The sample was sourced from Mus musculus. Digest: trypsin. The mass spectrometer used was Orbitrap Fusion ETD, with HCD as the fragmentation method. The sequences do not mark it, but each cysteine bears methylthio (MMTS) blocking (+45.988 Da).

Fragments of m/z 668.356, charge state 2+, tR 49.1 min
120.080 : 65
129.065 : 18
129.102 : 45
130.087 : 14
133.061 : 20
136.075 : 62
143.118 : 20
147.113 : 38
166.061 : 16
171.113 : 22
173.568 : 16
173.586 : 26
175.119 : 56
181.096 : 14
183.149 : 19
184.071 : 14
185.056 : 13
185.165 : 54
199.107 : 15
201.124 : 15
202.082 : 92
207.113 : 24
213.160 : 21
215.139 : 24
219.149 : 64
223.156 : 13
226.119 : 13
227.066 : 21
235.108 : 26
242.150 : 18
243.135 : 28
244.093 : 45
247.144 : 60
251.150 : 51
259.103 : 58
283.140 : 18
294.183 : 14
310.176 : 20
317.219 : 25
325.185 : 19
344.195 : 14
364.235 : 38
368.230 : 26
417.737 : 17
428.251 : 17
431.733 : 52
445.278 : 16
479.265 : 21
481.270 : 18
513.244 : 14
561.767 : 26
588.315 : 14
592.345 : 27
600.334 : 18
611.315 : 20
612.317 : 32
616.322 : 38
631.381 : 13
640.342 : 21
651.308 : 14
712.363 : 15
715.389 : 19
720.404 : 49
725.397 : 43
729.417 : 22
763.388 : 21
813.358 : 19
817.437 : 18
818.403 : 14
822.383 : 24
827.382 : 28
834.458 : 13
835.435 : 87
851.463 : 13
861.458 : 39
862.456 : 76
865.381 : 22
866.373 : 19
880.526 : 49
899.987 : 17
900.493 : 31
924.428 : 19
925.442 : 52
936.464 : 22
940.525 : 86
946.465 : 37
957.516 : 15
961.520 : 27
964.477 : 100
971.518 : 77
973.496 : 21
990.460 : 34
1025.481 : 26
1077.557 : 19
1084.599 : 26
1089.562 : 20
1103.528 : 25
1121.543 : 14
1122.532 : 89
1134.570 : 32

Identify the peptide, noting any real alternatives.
{"VFVEHIHVLEN": "99%"}

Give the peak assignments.
862.456: b7; 120.080: imm(F); 219.149: a2; 247.144: b2; 431.733: b7^2+; 244.093: y2-H2O; 725.397: b6; 861.458: y7; 612.317: b5; 961.520: b8; 1089.562: y9; 611.315: y5; 133.061: y1; 481.270: b8^2+; 834.458: a7

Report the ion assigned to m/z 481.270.
The signal at m/z 481.270 corresponds to b8^2+, namely the first 8 residues (VFVEHIHV), charge 2+.